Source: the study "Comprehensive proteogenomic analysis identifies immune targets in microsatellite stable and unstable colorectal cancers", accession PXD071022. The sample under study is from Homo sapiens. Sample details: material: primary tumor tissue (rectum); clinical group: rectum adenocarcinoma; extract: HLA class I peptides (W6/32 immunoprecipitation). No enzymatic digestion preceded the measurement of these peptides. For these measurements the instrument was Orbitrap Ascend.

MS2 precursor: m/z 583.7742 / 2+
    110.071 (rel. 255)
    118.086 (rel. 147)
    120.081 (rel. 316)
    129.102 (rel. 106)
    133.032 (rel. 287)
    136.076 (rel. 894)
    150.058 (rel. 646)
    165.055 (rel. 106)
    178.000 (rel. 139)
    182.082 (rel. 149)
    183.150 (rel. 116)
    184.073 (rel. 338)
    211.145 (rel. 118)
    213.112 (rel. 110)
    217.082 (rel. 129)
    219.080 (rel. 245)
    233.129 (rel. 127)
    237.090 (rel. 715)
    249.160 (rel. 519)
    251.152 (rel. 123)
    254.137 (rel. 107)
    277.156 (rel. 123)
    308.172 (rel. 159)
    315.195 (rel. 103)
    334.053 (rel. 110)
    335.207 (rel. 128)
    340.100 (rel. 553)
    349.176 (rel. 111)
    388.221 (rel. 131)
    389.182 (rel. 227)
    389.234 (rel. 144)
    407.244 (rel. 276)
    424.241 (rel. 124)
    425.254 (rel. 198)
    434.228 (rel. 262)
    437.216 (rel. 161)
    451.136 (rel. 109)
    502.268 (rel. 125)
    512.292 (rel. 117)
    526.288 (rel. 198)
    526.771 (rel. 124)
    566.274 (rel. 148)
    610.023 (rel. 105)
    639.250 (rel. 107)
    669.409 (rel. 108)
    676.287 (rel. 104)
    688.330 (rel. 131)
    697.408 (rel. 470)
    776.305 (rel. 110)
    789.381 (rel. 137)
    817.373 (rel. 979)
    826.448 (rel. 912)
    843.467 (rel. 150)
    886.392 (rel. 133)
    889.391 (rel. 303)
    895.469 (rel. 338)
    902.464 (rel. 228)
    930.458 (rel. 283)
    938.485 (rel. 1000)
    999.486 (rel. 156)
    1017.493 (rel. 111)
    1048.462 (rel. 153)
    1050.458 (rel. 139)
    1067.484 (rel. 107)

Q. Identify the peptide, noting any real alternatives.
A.
#1 LPYQGEELSM	0.99

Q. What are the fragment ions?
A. 817.373 -> b7, 136.076 -> imm(Y), 237.090 -> y2, 150.058 -> y1, 930.458 -> b8, 219.080 -> y2-H2O, 902.464 -> a8, 389.182 -> int PYQ, 999.486 -> b9-H2O, 789.381 -> a7, 688.330 -> b6, 502.268 -> b4, 211.145 -> b2, 183.150 -> a2, 1017.493 -> b9, 776.305 -> y7-NH3

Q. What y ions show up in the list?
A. y1 and y2.